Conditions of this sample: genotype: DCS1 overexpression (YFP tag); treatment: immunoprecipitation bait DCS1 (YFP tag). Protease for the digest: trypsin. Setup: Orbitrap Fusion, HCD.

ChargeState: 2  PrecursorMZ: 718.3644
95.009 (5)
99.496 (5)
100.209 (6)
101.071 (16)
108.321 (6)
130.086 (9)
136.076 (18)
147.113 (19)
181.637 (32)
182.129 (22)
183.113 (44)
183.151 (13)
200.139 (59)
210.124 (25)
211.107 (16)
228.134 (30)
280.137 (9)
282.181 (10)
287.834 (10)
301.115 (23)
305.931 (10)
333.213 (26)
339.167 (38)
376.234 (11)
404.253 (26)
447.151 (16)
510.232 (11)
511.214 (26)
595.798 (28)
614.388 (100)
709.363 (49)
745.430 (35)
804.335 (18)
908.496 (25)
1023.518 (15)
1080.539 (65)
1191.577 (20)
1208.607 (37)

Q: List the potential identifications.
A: QVQGDYMPIASVK (99%)

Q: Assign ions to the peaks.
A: 101.071 (a1), 130.086 (y1-NH3), 136.076 (immonium Y), 147.113 (y1), 200.139 (a2), 210.124 (b2-H2O), 211.107 (b2-NH3), 228.134 (b2), 282.181 (internal PIA), 301.115 (internal QGD), 333.213 (y3), 339.167 (b3-NH3), 404.253 (y4), 510.232 (b5-H2O), 511.214 (b5-NH3), 595.798 (y11-H2O++), 614.388 (y6), 709.363 (prec-H2O++), 745.430 (y7), 804.335 (b7-H2O), 908.496 (y8), 1023.518 (y9), 1080.539 (y10), 1191.577 (y11-NH3), 1208.607 (y11)

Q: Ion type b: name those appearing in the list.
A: b2.